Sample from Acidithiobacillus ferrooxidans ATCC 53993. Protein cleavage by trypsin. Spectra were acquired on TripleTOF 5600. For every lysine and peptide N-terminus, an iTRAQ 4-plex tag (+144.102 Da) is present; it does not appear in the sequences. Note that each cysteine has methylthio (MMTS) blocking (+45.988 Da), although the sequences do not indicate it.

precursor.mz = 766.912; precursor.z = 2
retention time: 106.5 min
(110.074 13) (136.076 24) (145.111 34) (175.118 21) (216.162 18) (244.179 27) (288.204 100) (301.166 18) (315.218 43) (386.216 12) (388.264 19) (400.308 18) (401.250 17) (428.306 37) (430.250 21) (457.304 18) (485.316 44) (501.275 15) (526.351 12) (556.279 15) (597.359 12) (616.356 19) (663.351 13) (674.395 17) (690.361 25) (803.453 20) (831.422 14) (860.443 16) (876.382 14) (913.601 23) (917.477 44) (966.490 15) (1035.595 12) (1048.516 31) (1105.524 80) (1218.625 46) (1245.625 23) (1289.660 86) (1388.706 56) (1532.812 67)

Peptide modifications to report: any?
No, none to report.

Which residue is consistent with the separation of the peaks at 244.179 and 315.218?
gap=71.039; residue=alanine (A); residue mass=71.037

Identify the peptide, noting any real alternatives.
- VALGMGGESLADLR, 99%

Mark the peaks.
tag ion	145.111
y1	175.118
b1	244.179
y2	288.204
b2	315.218
a3	400.308
b3	428.306
b4	485.316
b5	616.356
y6	674.395
y8	860.443
y9	917.477
y10	1048.516
y11	1105.524
y12	1218.625
b12	1245.625
y13	1289.660

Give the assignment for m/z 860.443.
m/z 860.443 is due to y8, that is, the last 8 residues (GESLADLR), charge 1+.

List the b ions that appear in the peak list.
b1, b2, b3, b4, b5 and b12.

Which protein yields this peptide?
3-octaprenyl-4-hydroxybenzoate decarboxylase (A4H96_13605, A0A179B742), residues 70 to 83 (other genes whose proteins hold it: 1).